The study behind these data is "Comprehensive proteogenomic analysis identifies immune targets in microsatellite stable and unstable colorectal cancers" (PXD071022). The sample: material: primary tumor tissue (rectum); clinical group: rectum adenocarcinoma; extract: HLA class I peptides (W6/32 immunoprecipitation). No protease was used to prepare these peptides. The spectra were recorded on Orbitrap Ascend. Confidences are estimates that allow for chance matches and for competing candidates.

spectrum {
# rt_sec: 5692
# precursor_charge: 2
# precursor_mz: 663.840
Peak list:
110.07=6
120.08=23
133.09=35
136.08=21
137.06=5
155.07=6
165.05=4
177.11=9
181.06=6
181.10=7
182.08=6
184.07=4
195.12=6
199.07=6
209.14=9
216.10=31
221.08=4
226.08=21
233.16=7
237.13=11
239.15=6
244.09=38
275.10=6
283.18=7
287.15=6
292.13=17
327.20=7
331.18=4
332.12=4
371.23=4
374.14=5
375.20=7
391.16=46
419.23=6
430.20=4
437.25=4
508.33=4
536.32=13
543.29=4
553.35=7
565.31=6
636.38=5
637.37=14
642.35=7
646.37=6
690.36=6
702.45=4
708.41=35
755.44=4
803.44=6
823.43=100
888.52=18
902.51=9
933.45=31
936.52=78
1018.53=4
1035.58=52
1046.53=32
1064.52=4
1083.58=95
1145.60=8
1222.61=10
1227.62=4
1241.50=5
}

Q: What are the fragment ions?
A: y1 182.08 | y5 637.37 | y6 708.41 | y7 823.43 | y8 936.52 | y9 1083.58 | b2 244.09 | b3 391.16 | b8 933.45 | b9 1046.53 | b10 1145.60 | b2-H2O 226.08 | b3-NH3 374.14 | a2 216.10 | a9 1018.53 | internal DASR 430.20 | imm(F) 120.08 | imm(Y) 136.08

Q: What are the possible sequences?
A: NEFIDASRLVY
Probability: 99%

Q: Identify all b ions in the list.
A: b2, b3, b8, b9 and b10.

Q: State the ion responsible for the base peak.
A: m/z 823.43 represents y7, namely the last 7 residues (DASRLVY), charge 1+.

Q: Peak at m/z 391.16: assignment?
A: The ion observed at m/z 391.16 is b3. It represents the first 3 residues (NEF), charge 1+.

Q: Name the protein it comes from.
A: Catenin alpha-1 (CTNNA1, P35221), residues 609 to 619; the same sequence is also encoded elsewhere (other genes: 1).